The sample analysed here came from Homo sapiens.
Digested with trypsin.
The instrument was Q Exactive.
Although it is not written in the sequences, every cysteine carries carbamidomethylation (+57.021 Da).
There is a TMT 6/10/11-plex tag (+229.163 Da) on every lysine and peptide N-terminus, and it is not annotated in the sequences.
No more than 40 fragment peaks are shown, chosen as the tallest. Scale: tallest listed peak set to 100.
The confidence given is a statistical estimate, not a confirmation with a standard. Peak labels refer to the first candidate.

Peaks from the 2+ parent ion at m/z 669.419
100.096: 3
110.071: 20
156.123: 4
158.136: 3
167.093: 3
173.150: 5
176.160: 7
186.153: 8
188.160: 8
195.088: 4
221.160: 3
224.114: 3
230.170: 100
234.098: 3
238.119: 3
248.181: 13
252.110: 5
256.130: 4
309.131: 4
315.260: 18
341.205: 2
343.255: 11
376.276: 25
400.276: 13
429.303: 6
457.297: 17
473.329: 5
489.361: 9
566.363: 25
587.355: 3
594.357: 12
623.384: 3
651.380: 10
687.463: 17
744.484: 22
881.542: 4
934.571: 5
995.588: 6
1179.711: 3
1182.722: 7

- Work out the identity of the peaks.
  imm(H) (110.071), int GH-28 (167.093), int GH (195.088), whole tag (230.170), int GPT-18 (238.119), int GGH (252.110), int GPT (256.130), int GGHG (309.131), a1 (315.260), b1 (343.255), y1 (376.276), b2 (400.276), a3 (429.303), b3 (457.297), y2 (489.361), a4 (566.363), b4 (594.357), a5 (623.384), b5 (651.380), y4 (687.463), y5 (744.484), y6 (881.542), y8 (995.588)

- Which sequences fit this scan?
  IGGHGPTLK (0.99)